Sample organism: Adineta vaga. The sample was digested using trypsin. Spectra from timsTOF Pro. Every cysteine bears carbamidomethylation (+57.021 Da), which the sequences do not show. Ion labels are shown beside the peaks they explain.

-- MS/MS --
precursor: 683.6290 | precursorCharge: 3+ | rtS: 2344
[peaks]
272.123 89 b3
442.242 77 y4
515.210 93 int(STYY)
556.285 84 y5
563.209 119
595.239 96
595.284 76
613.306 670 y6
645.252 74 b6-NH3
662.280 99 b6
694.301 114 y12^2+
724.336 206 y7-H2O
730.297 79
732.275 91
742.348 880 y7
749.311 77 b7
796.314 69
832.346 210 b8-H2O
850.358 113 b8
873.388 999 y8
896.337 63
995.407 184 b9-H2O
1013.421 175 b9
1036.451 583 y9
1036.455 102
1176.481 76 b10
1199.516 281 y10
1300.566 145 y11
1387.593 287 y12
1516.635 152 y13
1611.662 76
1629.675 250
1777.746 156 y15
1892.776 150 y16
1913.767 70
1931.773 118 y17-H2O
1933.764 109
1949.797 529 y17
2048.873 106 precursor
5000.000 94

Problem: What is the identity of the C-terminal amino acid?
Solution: The residue is lysine (K).

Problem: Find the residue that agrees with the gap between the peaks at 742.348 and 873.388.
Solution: Gap: 131.040 | Match: methionine (M) | Residue mass: 131.040

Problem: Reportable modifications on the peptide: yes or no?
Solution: No, nothing to report.

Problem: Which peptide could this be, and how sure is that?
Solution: VGDFNESTYYMEGNTGHK (99%)

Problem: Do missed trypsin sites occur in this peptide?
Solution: No site was missed.